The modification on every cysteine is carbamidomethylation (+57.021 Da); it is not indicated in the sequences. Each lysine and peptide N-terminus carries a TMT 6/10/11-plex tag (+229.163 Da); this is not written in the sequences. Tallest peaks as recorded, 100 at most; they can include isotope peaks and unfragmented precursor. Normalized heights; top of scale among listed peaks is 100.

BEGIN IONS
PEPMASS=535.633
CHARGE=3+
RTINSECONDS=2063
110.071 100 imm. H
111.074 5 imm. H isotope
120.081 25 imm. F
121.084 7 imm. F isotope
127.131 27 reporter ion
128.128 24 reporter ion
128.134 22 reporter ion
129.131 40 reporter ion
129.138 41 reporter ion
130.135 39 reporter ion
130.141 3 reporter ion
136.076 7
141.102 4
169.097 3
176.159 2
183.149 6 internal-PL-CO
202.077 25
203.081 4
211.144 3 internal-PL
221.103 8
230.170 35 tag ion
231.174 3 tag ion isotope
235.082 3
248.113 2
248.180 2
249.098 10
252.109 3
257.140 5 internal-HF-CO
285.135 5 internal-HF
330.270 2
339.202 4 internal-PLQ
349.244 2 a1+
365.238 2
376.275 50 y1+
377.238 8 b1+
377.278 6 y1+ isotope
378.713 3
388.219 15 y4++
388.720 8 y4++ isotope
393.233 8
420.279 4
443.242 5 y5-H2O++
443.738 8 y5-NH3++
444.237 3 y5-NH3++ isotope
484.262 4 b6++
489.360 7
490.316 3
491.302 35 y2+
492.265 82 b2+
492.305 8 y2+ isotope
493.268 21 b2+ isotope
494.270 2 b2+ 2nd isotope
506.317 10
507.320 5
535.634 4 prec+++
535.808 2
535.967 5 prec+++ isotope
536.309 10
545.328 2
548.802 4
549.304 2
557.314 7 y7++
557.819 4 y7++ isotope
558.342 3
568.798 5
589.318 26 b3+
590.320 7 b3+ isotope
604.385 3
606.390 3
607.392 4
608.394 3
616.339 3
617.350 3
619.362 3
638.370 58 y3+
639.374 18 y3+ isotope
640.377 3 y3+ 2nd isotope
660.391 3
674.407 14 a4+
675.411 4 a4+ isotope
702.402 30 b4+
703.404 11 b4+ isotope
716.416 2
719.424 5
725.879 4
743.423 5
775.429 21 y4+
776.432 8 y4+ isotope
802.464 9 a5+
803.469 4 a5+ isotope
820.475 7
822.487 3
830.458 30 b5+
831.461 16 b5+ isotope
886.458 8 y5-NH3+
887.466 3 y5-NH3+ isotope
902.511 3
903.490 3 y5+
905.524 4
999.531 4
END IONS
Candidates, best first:
* FDPLQHFDK [confident, 99%]
Mods: only the fixed ones
Formula: C70[13C]8H115N15[15N]2O19
Calculated monoisotopic mass: 1603.8764 Da
Share of listed intensity explained: 82%
Bonds covered: 8 of 8
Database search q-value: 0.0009
Neutral mass: 1603.877 Da
Termini: one end was not made by the enzyme
Residues the ladder does not order: none

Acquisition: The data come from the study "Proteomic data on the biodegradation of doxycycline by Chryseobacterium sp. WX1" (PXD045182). The sample under study is from Chryseobacterium sp. P567. Experimental condition: strain: WX1; material: cells; time: 24 h; medium: doxycycline degradation medium. The peptides come from proteins digested with trypsin. Run on Orbitrap Exploris 480, fragmented with HCD.